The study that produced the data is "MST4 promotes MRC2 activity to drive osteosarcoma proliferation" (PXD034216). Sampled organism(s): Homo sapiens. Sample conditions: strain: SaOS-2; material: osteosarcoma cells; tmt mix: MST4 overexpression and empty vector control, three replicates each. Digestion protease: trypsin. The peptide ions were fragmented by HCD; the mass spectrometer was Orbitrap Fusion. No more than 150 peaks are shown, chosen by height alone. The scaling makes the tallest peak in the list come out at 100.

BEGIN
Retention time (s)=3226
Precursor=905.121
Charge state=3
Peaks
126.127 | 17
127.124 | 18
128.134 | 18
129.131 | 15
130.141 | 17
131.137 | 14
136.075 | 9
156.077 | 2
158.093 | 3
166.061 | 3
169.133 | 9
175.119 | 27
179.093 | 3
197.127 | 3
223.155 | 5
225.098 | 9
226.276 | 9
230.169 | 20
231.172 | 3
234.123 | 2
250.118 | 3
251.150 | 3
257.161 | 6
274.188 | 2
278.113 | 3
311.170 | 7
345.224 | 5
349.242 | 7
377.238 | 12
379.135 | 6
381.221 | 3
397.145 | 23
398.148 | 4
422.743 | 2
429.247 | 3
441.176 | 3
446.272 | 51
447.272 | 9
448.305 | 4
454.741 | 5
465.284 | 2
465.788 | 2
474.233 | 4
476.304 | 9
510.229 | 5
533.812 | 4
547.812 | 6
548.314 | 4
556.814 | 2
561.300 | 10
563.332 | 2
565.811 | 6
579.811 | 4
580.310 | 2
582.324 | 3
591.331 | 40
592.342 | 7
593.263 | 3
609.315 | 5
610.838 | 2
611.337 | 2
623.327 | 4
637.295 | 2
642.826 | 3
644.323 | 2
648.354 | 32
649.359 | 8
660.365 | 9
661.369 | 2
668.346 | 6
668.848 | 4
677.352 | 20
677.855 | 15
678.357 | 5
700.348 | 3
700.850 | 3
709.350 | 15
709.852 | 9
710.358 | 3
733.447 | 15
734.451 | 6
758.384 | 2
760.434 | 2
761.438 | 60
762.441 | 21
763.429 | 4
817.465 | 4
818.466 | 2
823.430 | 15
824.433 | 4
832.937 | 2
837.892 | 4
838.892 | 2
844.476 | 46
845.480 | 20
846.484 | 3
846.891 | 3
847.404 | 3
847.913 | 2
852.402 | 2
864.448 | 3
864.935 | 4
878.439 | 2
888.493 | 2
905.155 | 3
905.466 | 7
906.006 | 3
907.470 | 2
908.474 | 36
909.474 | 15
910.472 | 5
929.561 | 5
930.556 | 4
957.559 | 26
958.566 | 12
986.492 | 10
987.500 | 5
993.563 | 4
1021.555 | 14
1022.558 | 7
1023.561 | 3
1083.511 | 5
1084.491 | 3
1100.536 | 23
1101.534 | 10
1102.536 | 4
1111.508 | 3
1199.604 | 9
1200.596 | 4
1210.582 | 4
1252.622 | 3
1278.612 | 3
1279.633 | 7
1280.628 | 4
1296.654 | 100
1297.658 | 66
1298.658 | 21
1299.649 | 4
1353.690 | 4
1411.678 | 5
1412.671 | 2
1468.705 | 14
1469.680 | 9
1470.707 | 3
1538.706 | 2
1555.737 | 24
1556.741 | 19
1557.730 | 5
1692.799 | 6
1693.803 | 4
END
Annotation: 126.127 [reporter], 127.124 [reporter], 128.134 [reporter], 129.131 [reporter], 130.141 [reporter], 131.137 [reporter], 136.075 [imm Y], 158.093 [y1-NH3], 169.133 [int PV-CO], 175.119 [y1], 197.127 [int PV], 223.155 [int IH-CO], 225.098 [int HS], 230.169 [tag ion], 231.172 [tag ion isotope], 250.118 [int NY-CO], 251.150 [int IH], 257.161 [y2-NH3], 274.188 [y2], 278.113 [int NY], 311.170 [int PVN], 345.224 [y3], 349.242 [a1], 377.238 [b1], 397.145 [int HSGD], 398.148 [int HSGD isotope], 429.247 [y4-NH3], 441.176 [int NYY], 446.272 [y4], 447.272 [y4 isotope], 474.233 [int PVNY], 476.304 [b2], 561.300 [y5], 563.332 [a3], 579.811 [b8++], 580.310 [b8++ isotope], 591.331 [b3], 623.327 [b9++], 637.295 [int PVNYY], 642.826 [b10-H2O++], 648.354 [b4], 649.359 [b4 isotope], 660.365 [y6], 661.369 [y6 isotope], 700.348 [b11-H2O++], 700.850 [b11-H2O++ isotope], 709.350 [b11++], 709.852 [b11++ isotope], 710.358 [b11++ 2nd isotope], 733.447 [a5], 734.451 [a5 isotope], 761.438 [b5], 762.441 [b5 isotope], 823.430 [y7], 824.433 [y7 isotope], 837.892 [y15-H2O++], 844.476 [b6-CH4SO], 845.480 [b6-CH4SO isotope], 846.484 [b6-CH4SO 2nd isotope], 908.474 [b6], 909.474 [b6 isotope], 910.472 [b6 2nd isotope], 957.559 [b7-CH4SO], 958.566 [b7-CH4SO isotope], 986.492 [y8], 987.500 [y8 isotope], 993.563 [a7], 1021.555 [b7], 1022.558 [b7 isotope], 1023.561 [b7 2nd isotope], 1083.511 [y9-NH3], 1100.536 [y9], 1101.534 [y9 isotope], 1102.536 [y9 2nd isotope], 1199.604 [y10], 1200.596 [y10 isotope], 1279.633 [y11-NH3], 1280.628 [y11-NH3 isotope], 1296.654 [y11], 1297.658 [y11 isotope], 1298.658 [y11 2nd isotope], 1353.690 [b11-CH4SO], 1411.678 [y12], 1412.671 [y12 isotope], 1468.705 [y13], 1538.706 [y14-NH3], 1555.737 [y14], 1556.741 [y14 isotope], 1692.799 [y15], 1693.803 [y15 isotope]
Call: (tmt)-FVDGLM(ox)IHSGDPVNYYVDTAVR, probability 99%
Elemental formula: C119[13C]4H186N29[15N]O37S | Calculated mass: 2712.3420 Da | Explained intensity: 83% | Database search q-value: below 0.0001